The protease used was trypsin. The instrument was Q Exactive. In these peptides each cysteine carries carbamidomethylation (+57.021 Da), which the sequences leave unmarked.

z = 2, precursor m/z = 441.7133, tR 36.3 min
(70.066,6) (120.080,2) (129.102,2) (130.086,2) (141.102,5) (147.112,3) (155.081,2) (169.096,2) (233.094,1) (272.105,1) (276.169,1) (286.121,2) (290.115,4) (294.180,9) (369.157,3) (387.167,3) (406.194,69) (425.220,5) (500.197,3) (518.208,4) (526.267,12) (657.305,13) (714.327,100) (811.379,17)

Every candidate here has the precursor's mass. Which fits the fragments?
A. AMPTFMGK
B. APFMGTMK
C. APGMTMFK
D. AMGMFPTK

Option C. The counts of b and y ions that match are 3 for A, 5 for B, 9 for C and 3 for D.

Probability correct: 99%
Explained peaks: 70.066 imm(P), 120.080 imm(F), 129.102 y1-H2O, 130.086 y1-NH3, 141.102 a2, 147.112 y1, 155.081 int PG, 169.096 b2, 233.094 int MT, 272.105 int GMT-H2O, 276.169 y2-H2O, 286.121 int PGM, 290.115 int GMT, 294.180 y2, 387.167 int PGMT, 406.194 y7++, 425.220 y3, 518.208 int PGMTM, 526.267 y4, 657.305 y5, 714.327 y6, 811.379 y7